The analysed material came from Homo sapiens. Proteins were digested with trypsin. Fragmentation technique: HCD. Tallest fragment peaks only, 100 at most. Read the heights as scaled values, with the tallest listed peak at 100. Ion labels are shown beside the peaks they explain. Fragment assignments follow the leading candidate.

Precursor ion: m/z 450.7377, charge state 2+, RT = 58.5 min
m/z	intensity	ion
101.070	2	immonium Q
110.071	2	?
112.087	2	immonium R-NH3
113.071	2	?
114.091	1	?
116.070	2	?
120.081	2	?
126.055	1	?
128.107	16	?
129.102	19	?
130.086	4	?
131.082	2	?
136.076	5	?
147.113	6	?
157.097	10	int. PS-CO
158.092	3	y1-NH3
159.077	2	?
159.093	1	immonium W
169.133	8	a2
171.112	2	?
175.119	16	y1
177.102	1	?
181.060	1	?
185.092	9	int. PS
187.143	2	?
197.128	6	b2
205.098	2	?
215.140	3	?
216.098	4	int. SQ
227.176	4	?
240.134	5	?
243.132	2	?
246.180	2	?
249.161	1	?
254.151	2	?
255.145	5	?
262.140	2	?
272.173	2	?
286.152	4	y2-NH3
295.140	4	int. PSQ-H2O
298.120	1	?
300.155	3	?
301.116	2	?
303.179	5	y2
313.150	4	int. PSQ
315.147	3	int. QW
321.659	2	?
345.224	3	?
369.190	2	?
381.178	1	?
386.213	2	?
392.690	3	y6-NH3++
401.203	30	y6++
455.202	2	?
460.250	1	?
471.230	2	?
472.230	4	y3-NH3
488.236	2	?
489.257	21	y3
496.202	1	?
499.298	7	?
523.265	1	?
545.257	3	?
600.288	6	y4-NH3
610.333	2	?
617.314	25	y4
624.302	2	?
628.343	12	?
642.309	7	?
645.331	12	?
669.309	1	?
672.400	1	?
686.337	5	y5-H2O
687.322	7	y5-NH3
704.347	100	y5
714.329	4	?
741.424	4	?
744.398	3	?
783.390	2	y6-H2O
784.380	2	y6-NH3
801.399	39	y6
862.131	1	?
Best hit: VPSQWQR, 99%
PTMs: none
Molecular formula: C40H61N13O11
Monoisotopic mass: 899.4613 Da
Mass error: -0.6 ppm
Cleavages seen: 6 of 6
Source protein: Cathepsin S (CTSS, P25774)
Protein positions: 97-103